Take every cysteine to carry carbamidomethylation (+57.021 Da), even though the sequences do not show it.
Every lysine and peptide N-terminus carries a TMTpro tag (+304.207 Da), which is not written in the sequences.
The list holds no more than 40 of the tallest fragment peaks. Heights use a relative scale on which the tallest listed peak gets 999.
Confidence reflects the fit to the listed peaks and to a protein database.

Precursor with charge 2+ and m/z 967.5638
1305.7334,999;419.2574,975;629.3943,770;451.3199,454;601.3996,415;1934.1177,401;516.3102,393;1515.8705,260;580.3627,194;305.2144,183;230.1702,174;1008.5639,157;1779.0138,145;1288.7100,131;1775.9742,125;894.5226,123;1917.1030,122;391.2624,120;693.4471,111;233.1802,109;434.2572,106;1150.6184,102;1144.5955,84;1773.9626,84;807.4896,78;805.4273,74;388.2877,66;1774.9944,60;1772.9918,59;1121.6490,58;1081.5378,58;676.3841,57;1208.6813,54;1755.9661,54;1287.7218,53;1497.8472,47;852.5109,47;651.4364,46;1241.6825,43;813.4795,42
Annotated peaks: 305.2144 (whole tag), 391.2624 (a1), 419.2574 (b1), 451.3199 (y1), 516.3102 (b2), 580.3627 (y2), 601.3996 (a3), 629.3943 (b3), 693.4471 (y3), 807.4896 (y4), 813.4795 (b5), 894.5226 (y5), 1008.5639 (y6), 1121.6490 (y7), 1208.6813 (y8), 1241.6825 (b9), 1287.7218 (y9-H2O), 1288.7100 (y9-NH3), 1305.7334 (y9), 1497.8472 (y11-H2O), 1515.8705 (y11), 1934.1177 (prec)
Peptide call: NPIPSLNSNLEK 99%
Share of listed intensity explained: 79% | Neutral mass: 1933.113 Da

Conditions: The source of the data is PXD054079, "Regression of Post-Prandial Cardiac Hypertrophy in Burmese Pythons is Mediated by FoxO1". The sample was obtained from Python bivittatus. The sample: material: heart ventricle tissue; mixed: pooled feeding timepoints (TMT multiplex). Digest: trypsin. The spectra were recorded on Q Exactive HF-X. Fragment m/z values are singly charged equivalents where a charge could be assigned, and as recorded otherwise.